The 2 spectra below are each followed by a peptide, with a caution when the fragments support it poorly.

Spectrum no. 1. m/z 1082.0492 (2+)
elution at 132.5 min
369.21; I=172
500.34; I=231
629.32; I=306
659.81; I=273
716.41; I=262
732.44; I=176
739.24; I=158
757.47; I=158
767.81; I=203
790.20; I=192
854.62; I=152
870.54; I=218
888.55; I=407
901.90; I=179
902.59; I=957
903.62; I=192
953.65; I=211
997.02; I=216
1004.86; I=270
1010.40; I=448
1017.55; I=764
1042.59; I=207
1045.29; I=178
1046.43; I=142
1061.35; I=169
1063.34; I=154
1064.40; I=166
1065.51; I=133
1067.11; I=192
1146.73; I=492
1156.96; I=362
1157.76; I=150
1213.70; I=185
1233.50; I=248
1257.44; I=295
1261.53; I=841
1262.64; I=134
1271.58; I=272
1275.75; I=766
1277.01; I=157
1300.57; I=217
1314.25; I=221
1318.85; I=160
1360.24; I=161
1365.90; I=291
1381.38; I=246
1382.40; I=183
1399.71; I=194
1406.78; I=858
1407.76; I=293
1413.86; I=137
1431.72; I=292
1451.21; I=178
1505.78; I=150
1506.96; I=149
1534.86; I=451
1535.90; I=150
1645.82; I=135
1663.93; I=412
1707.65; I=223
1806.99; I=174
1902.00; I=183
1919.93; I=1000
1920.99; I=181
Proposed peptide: [+57.0215]-ISEIEKMEEDGLFEVLPK
Reliability: very likely, 85%
Close rivals: another sequence or form - long shot, 15%
Modifications: carbamidomethylation on the N-terminus
Chemical formula: C96H155N21O33S
Error: +1.0 ppm
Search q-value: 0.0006
Protein: Small ribosomal subunit protein uS2 (rpsB, A6QGF6)
Neutral mass: 2162.084 Da
Order not fixed by the main ion series: E3-I4, E9-D10, F13-E14, P17-K18
Interpreted peaks: 732.44 -> y6; 902.59 -> y8; 1146.73 -> y10; 1275.75 -> y11; 1406.78 -> y12; 1534.86 -> y13; 1663.93 -> y14; 953.65 -> y16(2+); 997.02 -> y17(2+); 500.34 -> b4; 629.32 -> b5; 757.47 -> b6; 888.55 -> b7; 1261.53 -> b10; 659.81 -> b11(2+); 1431.72 -> b12; 716.41 -> b12(2+); 854.62 -> b14(2+); 1806.99 -> b15; 1919.93 -> b16; 369.21 -> b3-H2O; 870.54 -> b7-H2O; 1300.57 -> b11-H2O; 1902.00 -> b16-H2O; 1017.55 -> b8 or y9; 903.62 -> y8+i; 1262.64 -> b10+i; 1407.76 -> y12+i; 1535.90 -> y13+i; 1920.99 -> b16+i

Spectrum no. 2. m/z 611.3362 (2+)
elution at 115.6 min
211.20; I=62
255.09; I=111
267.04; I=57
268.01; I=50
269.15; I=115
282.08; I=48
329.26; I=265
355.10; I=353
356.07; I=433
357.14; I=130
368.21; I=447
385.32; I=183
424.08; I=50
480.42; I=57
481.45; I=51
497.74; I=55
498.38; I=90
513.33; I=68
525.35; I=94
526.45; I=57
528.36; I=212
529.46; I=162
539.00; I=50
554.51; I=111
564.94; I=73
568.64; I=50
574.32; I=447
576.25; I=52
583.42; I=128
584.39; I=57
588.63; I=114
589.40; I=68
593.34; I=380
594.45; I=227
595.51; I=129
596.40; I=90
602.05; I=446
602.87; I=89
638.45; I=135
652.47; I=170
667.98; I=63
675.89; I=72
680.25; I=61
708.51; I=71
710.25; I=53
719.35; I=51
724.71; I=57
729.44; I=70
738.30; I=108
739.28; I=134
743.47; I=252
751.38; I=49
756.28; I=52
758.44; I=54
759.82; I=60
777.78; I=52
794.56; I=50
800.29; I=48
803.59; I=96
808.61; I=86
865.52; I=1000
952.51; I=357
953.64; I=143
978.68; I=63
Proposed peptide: [+57.0215]-WLGGLLTNYK
Reliability: toss-up, 45%
Close rivals: [+57.0215]-WLGGILTNYK - toss-up, 45%
Neutral mass: 1220.658 Da
Interpreted peaks (first sequence): 525.35 -> y4; 638.45 -> y5; 751.38 -> y6; 808.61 -> y7; 865.52 -> y8; 978.68 -> y9; 329.26 -> a2; 602.05 -> precursor-H2O(2+)

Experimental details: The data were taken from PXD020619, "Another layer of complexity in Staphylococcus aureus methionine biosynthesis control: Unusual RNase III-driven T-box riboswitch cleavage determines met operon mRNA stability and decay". Sample origin: Staphylococcus aureus subsp. aureus str. Newman. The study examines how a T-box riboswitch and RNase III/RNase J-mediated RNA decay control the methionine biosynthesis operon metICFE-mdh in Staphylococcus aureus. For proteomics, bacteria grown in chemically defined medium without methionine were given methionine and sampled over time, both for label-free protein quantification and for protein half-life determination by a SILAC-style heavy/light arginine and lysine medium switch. Conditions of this sample: strain: Newman; material: cells; medium: chemically defined medium without methionine; treatment: methionine addition after methionine deprivation; dose: 10 mM methionine; time: 240 min after methionine addition; method: Orbitrap Elite, label-free. The digestion used trypsin. Fragmentation | CID. Low-resolution MS/MS; allow 0.5 m/z on fragment masses.